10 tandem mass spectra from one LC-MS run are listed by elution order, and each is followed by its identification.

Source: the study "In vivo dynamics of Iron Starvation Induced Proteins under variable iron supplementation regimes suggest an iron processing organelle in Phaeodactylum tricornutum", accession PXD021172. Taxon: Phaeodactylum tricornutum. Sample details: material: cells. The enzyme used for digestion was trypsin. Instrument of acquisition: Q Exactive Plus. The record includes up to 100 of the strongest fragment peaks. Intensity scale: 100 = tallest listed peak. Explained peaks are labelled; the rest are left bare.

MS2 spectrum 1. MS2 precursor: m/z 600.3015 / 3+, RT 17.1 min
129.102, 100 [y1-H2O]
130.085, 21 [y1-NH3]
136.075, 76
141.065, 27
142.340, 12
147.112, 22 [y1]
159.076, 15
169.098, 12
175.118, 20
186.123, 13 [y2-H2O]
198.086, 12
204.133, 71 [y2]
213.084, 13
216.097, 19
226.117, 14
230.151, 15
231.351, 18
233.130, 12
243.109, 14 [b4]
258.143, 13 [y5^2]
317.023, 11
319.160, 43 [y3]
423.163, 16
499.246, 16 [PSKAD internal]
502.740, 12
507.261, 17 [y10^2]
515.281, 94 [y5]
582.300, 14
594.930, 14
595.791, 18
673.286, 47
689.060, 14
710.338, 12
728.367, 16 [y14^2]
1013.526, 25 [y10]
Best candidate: GGAGTNVQTPSKADPVDGK
Assignment confidence: 90%
Modified residues: none; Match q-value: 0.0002

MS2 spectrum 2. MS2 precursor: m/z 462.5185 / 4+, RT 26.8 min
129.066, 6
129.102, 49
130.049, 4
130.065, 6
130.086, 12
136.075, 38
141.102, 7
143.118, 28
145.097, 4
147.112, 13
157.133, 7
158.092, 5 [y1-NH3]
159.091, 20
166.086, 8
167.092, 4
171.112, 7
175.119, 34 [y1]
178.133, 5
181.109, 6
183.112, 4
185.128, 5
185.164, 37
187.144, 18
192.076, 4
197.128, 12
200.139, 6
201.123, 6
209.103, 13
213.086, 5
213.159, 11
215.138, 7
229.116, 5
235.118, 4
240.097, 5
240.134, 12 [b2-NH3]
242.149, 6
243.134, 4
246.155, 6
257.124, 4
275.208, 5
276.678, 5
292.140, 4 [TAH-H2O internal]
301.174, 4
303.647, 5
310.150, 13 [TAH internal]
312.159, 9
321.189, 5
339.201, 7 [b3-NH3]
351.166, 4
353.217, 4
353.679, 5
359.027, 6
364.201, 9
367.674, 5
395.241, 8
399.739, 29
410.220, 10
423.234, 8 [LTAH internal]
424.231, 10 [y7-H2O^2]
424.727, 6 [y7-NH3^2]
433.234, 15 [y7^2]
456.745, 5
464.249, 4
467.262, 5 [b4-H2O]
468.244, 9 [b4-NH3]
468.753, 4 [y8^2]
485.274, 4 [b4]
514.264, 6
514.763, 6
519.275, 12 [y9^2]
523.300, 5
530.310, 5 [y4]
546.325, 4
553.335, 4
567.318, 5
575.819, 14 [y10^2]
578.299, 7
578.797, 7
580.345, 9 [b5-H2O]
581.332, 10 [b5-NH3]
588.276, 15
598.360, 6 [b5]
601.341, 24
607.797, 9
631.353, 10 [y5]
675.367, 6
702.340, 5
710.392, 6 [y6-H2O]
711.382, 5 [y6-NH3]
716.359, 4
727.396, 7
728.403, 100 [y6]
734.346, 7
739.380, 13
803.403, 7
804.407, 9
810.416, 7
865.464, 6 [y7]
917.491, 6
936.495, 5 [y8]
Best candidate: QKVEIVLTAHPTQVQR
Assignment confidence: 99%
Modified residues: none; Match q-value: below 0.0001

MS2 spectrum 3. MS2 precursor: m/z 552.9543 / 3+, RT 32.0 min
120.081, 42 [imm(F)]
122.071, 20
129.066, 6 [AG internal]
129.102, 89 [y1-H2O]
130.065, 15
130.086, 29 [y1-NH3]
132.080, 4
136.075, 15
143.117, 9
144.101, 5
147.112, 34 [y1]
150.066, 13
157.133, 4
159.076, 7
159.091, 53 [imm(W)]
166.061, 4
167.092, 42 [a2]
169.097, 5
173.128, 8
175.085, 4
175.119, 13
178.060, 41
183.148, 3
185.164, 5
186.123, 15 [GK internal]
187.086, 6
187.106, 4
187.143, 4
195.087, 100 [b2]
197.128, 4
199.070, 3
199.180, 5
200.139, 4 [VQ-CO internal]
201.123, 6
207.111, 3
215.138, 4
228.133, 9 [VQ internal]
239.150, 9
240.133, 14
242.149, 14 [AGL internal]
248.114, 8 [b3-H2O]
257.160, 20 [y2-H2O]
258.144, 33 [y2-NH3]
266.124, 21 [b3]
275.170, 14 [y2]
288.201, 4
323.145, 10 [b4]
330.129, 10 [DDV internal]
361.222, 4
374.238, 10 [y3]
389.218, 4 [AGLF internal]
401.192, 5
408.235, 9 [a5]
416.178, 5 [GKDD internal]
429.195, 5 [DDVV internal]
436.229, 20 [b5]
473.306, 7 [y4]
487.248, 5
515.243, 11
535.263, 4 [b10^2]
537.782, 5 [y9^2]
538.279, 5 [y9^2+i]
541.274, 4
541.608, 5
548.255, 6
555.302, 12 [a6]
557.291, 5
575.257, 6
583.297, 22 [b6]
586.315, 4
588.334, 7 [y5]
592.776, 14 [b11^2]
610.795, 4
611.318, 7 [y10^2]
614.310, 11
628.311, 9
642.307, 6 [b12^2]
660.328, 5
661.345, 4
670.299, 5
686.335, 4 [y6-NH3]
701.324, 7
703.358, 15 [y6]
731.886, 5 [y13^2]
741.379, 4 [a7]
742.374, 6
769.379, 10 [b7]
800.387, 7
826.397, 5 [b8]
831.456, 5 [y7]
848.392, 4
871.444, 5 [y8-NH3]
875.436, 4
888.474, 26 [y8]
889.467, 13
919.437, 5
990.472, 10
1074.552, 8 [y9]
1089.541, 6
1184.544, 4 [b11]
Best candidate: GHAGLFWGKDDVVQK
Assignment confidence: 99%
Modified residues: none; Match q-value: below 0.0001

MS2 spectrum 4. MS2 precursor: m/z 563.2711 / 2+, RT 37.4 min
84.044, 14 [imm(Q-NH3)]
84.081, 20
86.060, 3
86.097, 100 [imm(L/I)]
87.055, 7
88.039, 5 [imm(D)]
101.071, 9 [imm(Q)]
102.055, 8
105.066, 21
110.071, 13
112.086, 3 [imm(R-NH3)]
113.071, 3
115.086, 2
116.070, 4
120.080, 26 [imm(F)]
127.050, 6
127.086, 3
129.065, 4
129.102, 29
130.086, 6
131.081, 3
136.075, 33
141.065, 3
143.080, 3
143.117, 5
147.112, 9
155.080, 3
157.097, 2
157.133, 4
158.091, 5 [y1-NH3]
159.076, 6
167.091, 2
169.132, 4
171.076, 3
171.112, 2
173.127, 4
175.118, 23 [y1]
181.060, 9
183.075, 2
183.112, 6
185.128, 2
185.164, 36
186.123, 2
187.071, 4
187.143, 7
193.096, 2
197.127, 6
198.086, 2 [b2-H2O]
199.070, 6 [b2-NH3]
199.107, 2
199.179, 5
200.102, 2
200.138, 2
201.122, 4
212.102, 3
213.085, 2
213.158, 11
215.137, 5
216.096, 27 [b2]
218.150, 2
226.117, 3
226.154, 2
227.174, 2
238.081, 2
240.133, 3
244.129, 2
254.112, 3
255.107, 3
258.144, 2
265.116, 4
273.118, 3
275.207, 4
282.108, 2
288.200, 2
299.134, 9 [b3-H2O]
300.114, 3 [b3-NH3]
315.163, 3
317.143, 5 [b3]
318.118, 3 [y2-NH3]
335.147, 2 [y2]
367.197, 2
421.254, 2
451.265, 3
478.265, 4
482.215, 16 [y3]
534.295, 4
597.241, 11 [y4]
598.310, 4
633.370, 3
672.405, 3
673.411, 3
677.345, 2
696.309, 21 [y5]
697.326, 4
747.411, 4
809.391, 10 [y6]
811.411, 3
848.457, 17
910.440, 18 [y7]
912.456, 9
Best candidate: SQTIVDFC(+57.02)R
Assignment confidence: 99%
Modified residues: carbamidomethylation on C8; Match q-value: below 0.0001

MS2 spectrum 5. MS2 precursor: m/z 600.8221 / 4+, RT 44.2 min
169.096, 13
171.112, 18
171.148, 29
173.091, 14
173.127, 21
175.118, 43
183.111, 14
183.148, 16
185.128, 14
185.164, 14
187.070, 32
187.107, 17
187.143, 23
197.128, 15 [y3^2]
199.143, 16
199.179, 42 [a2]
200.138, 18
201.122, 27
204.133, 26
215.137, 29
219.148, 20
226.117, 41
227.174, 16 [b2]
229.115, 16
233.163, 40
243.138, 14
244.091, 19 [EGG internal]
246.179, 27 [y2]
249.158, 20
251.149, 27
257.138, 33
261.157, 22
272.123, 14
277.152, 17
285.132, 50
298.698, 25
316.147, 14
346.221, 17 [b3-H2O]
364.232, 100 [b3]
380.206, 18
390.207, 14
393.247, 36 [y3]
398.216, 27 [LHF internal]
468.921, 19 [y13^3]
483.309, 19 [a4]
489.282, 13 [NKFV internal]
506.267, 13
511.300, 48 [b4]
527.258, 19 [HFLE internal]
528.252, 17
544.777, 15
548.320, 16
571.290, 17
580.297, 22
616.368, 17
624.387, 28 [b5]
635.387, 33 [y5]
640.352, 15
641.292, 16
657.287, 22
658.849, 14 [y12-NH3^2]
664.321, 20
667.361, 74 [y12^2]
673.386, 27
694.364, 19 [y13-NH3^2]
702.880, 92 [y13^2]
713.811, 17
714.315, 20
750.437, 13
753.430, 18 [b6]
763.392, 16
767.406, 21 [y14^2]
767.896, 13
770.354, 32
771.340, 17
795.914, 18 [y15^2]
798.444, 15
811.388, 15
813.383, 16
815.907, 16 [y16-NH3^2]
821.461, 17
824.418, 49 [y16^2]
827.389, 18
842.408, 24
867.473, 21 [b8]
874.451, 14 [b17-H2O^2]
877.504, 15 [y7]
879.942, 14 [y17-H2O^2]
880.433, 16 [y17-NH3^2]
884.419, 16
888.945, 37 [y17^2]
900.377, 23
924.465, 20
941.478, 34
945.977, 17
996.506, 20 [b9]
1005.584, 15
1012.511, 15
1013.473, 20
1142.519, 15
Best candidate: LLHFLEGGEAGARGDEINKFVK
Assignment confidence: 99%
Modified residues: none; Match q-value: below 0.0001

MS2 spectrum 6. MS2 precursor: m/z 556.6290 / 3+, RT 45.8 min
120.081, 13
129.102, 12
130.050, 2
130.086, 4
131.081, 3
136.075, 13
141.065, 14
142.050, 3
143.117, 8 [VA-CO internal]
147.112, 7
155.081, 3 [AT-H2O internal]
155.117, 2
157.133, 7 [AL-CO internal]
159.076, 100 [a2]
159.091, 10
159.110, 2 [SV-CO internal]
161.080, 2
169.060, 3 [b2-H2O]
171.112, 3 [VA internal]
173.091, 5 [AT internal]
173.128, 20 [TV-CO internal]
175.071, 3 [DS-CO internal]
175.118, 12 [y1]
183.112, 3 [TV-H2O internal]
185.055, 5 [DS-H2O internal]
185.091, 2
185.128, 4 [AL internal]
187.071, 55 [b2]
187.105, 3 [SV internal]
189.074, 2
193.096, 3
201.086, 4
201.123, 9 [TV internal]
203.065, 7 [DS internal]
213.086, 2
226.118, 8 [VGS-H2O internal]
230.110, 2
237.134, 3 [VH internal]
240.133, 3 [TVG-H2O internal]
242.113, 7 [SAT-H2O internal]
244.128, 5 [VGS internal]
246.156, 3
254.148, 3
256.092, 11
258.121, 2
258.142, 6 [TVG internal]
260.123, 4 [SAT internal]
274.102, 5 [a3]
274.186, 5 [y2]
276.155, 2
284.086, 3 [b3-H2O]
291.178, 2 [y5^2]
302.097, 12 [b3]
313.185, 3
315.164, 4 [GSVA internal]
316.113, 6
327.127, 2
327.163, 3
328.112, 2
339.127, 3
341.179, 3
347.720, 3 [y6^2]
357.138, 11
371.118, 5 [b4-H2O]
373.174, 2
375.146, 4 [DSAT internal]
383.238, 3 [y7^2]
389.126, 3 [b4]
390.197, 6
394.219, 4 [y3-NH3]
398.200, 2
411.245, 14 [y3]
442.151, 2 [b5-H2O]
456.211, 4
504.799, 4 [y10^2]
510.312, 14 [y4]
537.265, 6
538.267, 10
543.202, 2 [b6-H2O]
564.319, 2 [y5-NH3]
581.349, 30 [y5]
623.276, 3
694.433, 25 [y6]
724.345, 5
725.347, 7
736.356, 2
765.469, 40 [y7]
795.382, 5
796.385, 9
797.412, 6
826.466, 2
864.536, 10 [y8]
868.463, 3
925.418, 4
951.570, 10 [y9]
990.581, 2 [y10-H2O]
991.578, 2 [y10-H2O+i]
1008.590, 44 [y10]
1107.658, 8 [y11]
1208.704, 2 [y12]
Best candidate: DADSATVGSVALAVHVR
Assignment confidence: 99%
Modified residues: none; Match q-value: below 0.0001

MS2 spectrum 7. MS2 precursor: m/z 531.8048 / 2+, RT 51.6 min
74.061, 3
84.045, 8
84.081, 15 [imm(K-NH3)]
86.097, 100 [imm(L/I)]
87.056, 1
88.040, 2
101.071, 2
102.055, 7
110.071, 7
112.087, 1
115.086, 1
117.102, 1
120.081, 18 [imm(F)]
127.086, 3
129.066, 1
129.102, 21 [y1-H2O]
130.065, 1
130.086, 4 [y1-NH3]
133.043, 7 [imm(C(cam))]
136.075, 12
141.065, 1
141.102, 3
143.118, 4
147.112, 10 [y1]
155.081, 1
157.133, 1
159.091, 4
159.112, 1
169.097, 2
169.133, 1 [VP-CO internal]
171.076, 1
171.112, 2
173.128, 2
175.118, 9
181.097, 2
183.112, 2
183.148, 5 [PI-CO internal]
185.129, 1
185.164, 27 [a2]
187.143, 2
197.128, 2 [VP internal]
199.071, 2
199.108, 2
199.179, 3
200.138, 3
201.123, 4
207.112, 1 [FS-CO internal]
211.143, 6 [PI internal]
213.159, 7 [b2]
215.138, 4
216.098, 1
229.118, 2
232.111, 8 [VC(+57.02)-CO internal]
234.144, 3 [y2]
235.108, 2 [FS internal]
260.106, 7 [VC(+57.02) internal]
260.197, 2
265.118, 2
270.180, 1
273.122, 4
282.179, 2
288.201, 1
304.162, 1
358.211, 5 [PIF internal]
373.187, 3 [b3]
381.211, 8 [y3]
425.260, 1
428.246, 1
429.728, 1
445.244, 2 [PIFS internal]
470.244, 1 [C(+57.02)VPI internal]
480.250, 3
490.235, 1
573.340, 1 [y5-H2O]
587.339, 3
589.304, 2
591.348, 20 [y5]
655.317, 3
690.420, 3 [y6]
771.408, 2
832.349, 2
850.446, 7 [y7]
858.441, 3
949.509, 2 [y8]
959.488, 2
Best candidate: IVC(+57.02)VPIFSK
Assignment confidence: 99%
Modified residues: carbamidomethylation on C3; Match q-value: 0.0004

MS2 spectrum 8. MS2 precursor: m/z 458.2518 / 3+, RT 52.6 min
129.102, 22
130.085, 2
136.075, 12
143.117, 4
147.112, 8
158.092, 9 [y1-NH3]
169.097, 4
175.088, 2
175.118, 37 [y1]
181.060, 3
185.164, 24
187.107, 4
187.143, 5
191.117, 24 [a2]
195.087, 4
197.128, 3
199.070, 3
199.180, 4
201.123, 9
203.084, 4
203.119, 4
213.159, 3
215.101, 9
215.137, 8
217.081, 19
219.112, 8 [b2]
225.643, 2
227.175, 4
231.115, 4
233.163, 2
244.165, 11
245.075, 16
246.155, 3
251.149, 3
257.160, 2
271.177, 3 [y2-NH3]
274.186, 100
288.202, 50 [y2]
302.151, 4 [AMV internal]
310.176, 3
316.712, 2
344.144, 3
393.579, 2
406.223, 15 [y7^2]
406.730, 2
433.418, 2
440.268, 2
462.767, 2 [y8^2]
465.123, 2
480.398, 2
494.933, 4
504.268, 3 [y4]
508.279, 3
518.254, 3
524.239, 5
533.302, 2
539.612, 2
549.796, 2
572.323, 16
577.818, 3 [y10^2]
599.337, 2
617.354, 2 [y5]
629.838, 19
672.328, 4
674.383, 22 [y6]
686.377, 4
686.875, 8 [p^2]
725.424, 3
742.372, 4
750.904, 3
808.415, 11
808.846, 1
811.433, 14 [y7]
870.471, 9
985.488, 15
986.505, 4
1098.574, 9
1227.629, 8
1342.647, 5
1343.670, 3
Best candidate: FAMVIHGITDLR
Assignment confidence: 99%
Modified residues: none; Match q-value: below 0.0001

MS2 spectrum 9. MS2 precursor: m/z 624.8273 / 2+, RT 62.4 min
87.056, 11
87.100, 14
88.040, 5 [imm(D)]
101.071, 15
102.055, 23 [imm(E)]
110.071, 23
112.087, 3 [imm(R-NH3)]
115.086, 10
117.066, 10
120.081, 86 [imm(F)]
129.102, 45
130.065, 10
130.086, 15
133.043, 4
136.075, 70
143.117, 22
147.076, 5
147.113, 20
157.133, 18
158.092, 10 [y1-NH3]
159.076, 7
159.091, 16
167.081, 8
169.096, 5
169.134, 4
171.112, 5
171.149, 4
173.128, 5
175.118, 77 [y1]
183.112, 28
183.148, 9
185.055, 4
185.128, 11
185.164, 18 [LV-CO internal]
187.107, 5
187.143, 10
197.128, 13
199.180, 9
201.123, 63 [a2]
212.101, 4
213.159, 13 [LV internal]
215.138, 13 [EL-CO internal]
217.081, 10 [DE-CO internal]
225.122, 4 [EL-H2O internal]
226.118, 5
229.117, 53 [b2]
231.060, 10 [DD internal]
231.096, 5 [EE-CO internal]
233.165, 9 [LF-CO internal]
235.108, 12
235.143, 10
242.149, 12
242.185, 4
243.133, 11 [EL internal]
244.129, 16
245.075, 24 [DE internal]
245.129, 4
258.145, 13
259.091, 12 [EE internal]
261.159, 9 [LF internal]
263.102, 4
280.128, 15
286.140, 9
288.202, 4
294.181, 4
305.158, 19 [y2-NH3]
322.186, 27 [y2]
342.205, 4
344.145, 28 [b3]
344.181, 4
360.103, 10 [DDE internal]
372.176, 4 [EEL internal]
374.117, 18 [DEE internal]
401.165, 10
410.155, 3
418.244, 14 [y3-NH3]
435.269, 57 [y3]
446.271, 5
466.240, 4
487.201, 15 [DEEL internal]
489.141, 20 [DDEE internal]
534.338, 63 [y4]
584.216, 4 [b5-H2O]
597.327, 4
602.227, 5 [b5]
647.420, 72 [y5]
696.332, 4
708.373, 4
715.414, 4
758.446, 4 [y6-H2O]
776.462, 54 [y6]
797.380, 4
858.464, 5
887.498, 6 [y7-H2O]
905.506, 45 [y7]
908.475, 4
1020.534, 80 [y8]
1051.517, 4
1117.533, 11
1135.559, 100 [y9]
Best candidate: IDDEELVLFR
Assignment confidence: 99%
Modified residues: none; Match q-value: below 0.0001

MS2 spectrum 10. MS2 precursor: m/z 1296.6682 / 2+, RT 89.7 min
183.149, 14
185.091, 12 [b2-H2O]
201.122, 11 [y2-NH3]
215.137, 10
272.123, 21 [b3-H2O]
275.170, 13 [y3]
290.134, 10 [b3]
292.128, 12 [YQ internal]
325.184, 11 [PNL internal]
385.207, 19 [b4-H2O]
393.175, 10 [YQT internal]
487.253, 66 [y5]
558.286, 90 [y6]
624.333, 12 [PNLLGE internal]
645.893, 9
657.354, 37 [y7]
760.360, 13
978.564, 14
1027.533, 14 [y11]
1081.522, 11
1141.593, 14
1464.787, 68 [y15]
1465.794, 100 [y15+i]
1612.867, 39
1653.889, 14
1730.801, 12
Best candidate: TTSIYQTWFPNLLGEALVAPDGAK
Assignment confidence: 90%
Modified residues: none; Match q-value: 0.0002